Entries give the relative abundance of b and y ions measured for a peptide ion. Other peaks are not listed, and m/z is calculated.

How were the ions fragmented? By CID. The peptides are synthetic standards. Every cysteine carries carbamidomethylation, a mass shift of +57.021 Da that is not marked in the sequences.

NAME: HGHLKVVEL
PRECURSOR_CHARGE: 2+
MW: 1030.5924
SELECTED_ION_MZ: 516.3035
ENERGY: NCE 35
195.088  15 [b2]
261.145  6 [y2]
332.147  3 [b3]
336.701  6 [b6^2+]
360.213  4 [y3]
386.235  15 [b7^2+]
419.263  7 [y7^2+]
445.231  12 [b4]
447.774  15 [y8^2+]
450.756  100 [b8^2+]
459.281  4 [y4]
573.326  7 [b5]
587.376  6 [y5]
672.394  9 [b6]
700.460  7 [y6]
771.462  31 [b7]
837.519  19 [y7]
894.541  6 [y8]
900.505  3 [b8]

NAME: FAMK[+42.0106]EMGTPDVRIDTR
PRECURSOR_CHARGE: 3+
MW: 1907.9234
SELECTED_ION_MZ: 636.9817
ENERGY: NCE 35
219.113  6 [b2]
260.633  1 [b4^2+]
276.167  74 [y2]
330.693  1 [y5^2+]
350.153  3 [b3]
380.227  50 [y6^2+]
391.194  1 [y3]
437.741  1 [y7^2+]
486.267  26 [y8^2+]
504.278  2 [y4]
518.236  3 [b9^2+]
520.259  23 [b4]
536.791  16 [y9^2+]
565.302  58 [y10^2+]
575.749  2 [b10^2+]
625.283  11 [b11^2+]
630.822  17 [y11^2+]
649.301  8 [b5]
660.379  1 [y5]
695.343  100 [y12^2+]
703.334  2 [b12^2+]
759.447  5 [y6]
780.342  74 [b6]
817.389  58 [b14^2+]
837.363  7 [b7]
845.916  77 [y14^2+]
881.435  11 [y15^2+]
938.411  11 [b8]
1150.491  10 [b10]
1249.559  1 [b11]

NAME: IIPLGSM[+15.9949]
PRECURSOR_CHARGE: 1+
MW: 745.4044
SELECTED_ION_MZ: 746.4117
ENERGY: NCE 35
310.107  2 [y3]
437.312  1 [b4]
494.334  2 [b5]
520.244  100 [y5]
581.366  7 [b6]
633.328  3 [y6]

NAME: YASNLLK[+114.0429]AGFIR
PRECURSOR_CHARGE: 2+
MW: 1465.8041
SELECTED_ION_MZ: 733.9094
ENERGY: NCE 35
235.108  2 [b2]
288.203  9 [y2]
322.140  2 [b3]
435.271  21 [y3]
436.183  6 [b4]
459.780  4 [y7^2+]
488.267  2 [b8^2+]
492.293  63 [y4]
516.777  7 [b9^2+]
549.267  14 [b5]
563.330  100 [y5]
573.343  14 [y9^2+]
590.311  3 [b10^2+]
616.859  57 [y10^2+]
646.854  2 [b11^2+]
652.378  6 [y11^2+]
662.351  16 [b6]
805.468  76 [y6]
904.489  36 [b7]
918.552  69 [y7]
975.526  28 [b8]
1031.636  14 [y8]
1032.547  19 [b9]
1145.679  6 [y9]
1179.616  11 [b10]
1232.711  7 [y10]
1292.700  15 [b11]

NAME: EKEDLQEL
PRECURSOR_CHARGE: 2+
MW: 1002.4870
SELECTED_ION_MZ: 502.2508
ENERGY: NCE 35
258.145  7 [b2]
261.145  41 [y2]
372.182  20 [b6^2+]
387.187  11 [b3]
389.203  57 [y3]
436.703  100 [b7^2+]
437.729  32 [y7^2+]
615.298  14 [b5]
617.314  7 [y5]
743.357  32 [b6]
746.357  25 [y6]
872.400  27 [b7]
874.452  25 [y7]

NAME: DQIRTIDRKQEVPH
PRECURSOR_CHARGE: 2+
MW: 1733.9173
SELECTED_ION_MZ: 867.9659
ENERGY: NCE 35
253.130  4 [y2]
357.177  1 [b3]
481.241  2 [y4]
499.773  3 [b8^2+]
513.278  3 [b4]
561.307  2 [y9^2+]
563.820  3 [b9^2+]
609.299  3 [y5]
614.326  3 [b5]
627.849  2 [b10^2+]
689.881  2 [y11^2+]
692.371  23 [b11^2+]
727.410  13 [b6]
737.394  4 [y6]
741.905  49 [b12^2+]
746.423  1 [y12^2+]
790.431  29 [b13^2+]
810.452  100 [y13^2+]
842.437  63 [b7]
893.495  50 [y7]
998.538  3 [b8]
1008.522  3 [y8]
1121.606  2 [y9]
1126.633  2 [b9]
1222.654  4 [y10]
1254.691  2 [b10]
1383.734  1 [b11]